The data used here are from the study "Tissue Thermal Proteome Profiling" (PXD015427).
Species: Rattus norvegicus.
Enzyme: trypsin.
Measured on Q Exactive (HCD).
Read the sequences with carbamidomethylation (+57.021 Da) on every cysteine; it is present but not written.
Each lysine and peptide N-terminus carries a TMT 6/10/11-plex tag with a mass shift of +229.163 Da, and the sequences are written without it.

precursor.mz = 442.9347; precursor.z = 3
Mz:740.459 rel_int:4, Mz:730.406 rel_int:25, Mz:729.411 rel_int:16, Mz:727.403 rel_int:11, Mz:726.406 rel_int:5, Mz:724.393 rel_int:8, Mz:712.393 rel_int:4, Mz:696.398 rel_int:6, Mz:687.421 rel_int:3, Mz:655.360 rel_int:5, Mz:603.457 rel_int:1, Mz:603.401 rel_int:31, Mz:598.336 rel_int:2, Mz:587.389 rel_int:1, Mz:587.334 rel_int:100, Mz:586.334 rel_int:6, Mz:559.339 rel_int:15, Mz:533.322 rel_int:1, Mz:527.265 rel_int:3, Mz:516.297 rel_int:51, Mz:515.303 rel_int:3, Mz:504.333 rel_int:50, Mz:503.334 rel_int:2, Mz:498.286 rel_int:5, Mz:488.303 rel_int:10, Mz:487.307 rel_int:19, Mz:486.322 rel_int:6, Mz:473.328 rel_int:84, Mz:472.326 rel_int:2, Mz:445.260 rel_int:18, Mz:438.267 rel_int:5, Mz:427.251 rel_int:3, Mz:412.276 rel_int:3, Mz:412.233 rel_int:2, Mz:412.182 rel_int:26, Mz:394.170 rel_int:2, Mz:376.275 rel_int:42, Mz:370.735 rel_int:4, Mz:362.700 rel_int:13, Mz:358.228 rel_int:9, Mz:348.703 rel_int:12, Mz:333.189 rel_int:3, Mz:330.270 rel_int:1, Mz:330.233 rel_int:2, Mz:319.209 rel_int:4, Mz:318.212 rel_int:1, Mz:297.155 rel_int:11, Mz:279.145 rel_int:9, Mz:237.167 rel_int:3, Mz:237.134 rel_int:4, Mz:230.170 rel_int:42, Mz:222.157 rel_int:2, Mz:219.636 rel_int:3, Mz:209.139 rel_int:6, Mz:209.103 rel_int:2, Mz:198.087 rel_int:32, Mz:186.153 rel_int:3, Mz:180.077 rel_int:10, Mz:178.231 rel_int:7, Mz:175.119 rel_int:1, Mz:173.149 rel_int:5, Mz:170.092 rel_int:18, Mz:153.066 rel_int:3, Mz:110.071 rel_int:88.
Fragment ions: y1 at 376.275; y2 at 504.333; y3 at 603.401; y4 at 740.459; y4++ at 370.735; b1 at 358.228; b2 at 445.260; b3 at 516.297; b4 at 587.334; b5 at 724.393; b5++ at 362.700; b6++ at 412.233; y2-H2O at 486.322; y2-NH3 at 487.307; b2-H2O at 427.251; b3-H2O at 498.286; a1 at 330.233; a3 at 488.303; a4 at 559.339; a5 at 696.398; int(AH) at 209.103; int(HV-CO) at 209.139; int(HV) at 237.134; imm. H at 110.071; cleaved tag at 230.170
Putative peptide: QSAAHVQK (0.99)
Mods: only the fixed ones
Calculated mass: 1325.7821 Da
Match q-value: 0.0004
Species: Rattus norvegicus
Order not shown by the fragments: none